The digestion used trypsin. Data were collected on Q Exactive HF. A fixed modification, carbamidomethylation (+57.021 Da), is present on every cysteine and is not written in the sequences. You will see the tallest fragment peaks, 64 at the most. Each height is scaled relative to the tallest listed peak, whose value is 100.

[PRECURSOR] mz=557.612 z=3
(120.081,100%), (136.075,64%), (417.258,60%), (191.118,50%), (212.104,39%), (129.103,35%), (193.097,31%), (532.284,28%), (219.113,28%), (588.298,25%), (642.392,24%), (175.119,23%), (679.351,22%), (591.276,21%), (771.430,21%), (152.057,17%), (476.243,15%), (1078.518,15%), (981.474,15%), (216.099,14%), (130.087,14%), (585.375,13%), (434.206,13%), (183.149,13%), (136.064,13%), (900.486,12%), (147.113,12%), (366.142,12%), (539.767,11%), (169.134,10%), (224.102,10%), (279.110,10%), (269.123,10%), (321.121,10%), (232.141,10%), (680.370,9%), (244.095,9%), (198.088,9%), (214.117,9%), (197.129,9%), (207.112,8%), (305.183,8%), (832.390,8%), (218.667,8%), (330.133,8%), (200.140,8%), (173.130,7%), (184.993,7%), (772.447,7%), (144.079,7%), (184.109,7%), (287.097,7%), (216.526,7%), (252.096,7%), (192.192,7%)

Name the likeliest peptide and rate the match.
NGPNLPPSSQFN[Deamidated]GKGR - almost certain

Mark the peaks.
120.08 (imm(F)) | 144.08 (a2) | 175.12 (y1) | 232.14 (y2) | 252.10 (b3-NH3) | 269.12 (b3) | 366.14 (b4-NH3) | 417.26 (y4) | 532.28 (y5) | 539.77 (y10++) | 588.30 (y11++) | 679.35 (y6) | 981.47 (y9) | 1078.52 (y10)